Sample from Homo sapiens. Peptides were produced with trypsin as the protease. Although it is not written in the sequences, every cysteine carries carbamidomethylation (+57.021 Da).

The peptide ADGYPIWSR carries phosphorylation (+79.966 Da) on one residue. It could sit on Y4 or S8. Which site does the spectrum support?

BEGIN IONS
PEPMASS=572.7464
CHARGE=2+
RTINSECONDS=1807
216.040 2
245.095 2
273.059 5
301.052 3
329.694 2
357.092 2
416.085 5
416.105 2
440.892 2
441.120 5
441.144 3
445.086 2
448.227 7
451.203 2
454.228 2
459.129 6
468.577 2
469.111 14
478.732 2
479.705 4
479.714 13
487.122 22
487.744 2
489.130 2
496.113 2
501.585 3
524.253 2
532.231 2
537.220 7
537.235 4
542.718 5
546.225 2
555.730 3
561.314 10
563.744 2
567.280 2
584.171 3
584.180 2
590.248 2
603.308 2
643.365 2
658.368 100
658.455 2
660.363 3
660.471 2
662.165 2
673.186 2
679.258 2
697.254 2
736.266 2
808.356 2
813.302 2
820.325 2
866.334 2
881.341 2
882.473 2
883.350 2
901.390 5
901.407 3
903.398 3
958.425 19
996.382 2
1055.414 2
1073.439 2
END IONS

Compatible with b4 at 487.122, y4 at 561.314 and y5 at 658.368: Y4. Not compatible: S8. The answer is Y4, corresponding to ADGY[Phospho]PIWSR.

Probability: 0.99
Peaks accounted for: imm. Y(ph) (216.040); y5 2+ (329.694); internal DGY[Phospho] (416.085); y3 (448.227); y6 2+ (451.203); a4 (459.129); b4-H2O (469.111); y7 2+ (479.714); b4 (487.122); y8 2+ (537.220); y4 (561.314); parent-H2O 2+ (563.744); b5 (584.171); y5 (658.368); b6-H2O (679.258); b6 (697.254); b7 (883.350); y6 (901.390); y7 (958.425); y8-H2O (1055.414); y8 (1073.439)